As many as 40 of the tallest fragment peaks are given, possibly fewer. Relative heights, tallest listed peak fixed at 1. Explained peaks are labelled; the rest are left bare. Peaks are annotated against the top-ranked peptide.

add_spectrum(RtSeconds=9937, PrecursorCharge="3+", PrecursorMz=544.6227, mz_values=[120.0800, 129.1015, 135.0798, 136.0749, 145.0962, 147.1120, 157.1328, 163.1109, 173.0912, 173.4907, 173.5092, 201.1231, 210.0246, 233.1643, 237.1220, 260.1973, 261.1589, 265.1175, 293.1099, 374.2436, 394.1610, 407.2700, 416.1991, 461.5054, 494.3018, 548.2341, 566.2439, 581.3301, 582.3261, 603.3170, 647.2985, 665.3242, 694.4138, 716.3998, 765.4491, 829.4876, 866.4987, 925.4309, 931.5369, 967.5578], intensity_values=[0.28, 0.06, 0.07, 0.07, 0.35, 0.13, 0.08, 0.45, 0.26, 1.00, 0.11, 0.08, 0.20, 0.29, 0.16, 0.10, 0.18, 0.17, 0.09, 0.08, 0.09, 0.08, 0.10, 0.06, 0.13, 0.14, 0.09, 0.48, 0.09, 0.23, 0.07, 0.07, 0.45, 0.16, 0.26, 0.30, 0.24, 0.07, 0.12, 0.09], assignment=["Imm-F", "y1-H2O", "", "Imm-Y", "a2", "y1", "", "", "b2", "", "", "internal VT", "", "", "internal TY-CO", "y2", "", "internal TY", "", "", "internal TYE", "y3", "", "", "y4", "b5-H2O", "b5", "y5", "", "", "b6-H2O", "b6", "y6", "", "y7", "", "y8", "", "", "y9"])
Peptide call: TATYEVTTALSSFLK
Posterior probability: 0.99
Also possible: none found
Mods: none | Formula: C74H118N16O25 | Calculated monoisotopic mass: 1630.8454 Da | Precursor error: +0.5 ppm | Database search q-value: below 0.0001 | Source protein: Interferon-induced very large GTPase 1 (Gvin1, Q80SU7) | Protein's organism: Mus musculus | Order taken from the database: T1-A2, T3-E5
Probably co-isolated: FLILPDMLK, 2+, precursor 545.32. Ions: b2 261.1589, b3 374.2436, y5 603.3170, y6 716.3998, y7 829.4876

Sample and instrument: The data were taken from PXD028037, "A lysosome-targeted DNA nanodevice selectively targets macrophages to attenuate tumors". Sample source (organism): Mus musculus. Proteins were digested with trypsin. Spectra were acquired by HCD fragmentation; the instrument was Orbitrap Fusion Lumos.